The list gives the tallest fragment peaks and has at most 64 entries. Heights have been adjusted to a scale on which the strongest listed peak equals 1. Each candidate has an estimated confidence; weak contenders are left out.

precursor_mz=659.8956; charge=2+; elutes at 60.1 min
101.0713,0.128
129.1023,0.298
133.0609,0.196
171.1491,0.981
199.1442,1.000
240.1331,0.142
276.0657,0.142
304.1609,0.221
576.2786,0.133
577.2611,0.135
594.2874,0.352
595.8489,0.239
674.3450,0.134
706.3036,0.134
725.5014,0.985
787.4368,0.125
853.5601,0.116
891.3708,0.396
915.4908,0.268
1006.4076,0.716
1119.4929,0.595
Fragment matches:
725.5014,y6+
594.2874,b5+
129.1023,y1-H2O+
577.2611,b5-NH3+
576.2786,b5-H2O+
101.0713,imm. Q
853.5601,y7+
Candidate: [Gln->pyro-Glu]-QPEKQPVIIRK, low, 60%

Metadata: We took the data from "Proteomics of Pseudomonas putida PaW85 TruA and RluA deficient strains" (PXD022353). The sample originates from Pseudomonas putida KT2440. The sample: strain: PaW85 (KT2440 isogenic); material: whole cells; genotype: rluA deletion; medium: M9 glucose + casamino acids; time: mid-log phase. The digesting enzyme was trypsin. MS instrument: LTQ Orbitrap XL.